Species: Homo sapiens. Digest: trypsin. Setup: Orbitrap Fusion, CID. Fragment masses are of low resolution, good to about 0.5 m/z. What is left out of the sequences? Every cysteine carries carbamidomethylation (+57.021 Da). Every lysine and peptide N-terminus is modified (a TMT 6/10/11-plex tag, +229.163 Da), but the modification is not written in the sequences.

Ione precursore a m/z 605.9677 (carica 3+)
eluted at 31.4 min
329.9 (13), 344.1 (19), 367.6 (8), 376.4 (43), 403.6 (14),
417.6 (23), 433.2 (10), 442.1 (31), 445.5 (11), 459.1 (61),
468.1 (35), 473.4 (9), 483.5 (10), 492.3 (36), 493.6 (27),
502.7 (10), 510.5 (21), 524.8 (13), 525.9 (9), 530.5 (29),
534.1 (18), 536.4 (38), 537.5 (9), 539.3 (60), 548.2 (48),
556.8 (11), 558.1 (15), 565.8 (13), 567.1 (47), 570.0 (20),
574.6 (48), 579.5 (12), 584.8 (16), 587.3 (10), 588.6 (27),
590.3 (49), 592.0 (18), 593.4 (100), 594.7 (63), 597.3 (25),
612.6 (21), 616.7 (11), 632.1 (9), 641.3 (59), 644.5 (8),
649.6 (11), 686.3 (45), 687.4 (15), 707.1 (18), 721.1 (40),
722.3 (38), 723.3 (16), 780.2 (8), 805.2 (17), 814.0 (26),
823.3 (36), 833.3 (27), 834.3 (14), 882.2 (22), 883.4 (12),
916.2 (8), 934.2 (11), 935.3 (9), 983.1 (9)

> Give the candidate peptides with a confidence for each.
HYGVFTCEGCK
Chance of being right: 0.99

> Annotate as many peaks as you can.
* 593.4 = y3
* 548.2 = b7^2
* 686.3 = b4
* 376.4 = y1
* 721.1 = b10^2
* 536.4 = y2
* 492.3 = y6^2
* 468.1 = b6^2
* 442.1 = y5^2
* 530.5 = b2
* 417.6 = b5^2
* 612.6 = b8^2
* 687.4 = b4 13C
* 565.8 = y7^2
* 587.3 = b3
* 537.5 = y2 13C

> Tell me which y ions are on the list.
y1, y2, y3, y5, y6 and y7.

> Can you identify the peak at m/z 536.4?
m/z 536.4 is due to y2, that is, the last 2 residues (CK), charge 1+.